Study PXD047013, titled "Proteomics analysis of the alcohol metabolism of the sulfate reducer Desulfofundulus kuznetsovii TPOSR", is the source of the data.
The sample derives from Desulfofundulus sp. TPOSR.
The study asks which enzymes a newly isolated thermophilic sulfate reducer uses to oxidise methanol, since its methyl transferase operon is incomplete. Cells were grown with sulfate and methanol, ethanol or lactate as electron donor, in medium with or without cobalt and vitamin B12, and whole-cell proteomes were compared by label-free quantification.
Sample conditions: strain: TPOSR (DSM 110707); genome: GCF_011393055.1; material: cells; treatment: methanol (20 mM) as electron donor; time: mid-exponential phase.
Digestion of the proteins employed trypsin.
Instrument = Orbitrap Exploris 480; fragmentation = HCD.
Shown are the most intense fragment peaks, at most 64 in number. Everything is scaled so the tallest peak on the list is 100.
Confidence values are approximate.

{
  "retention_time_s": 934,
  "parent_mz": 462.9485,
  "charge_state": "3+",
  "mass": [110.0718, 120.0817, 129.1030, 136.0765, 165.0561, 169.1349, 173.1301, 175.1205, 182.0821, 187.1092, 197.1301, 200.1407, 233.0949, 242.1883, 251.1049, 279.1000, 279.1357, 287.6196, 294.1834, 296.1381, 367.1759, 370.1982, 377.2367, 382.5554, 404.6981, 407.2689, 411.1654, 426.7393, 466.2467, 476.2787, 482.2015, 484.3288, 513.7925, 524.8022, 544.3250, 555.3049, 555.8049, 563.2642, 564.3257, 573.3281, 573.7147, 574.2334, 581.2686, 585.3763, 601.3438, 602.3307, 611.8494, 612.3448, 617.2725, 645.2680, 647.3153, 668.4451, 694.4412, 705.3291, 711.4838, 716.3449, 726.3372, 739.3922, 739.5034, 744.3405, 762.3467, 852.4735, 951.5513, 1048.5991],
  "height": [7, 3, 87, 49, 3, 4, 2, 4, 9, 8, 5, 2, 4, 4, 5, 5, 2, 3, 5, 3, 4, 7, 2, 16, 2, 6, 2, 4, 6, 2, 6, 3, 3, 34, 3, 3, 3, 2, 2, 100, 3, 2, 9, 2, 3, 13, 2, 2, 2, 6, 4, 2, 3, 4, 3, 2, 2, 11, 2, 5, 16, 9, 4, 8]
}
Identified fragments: [(573.3281, "y10^2+"), (524.8022, "y9^2+"), (382.5554, "y10^3+"), (602.3307, "y5"), (739.3922, "y6"), (852.4735, "y7"), (1048.5991, "y9"), (110.0718, "imm H"), (370.1982, "y6^2+"), (407.2689, "internal PPVL"), (294.1834, "internal PPV"), (951.5513, "y8"), (426.7393, "y7^2+"), (242.1883, "b2"), (175.1205, "y1"), (544.3250, "internal PPVLH"), (564.3257, "y10-H2O^2+"), (476.2787, "y8^2+")]
Top hit: IKPPVLHGEQIR - 0.99
Mass error: +6.7 ppm | Bond coverage: 7 of 11 | Source protein: Replication restart protein PriA (priA, A0A1M6BQB5) | Neutral mass: 1385.824 Da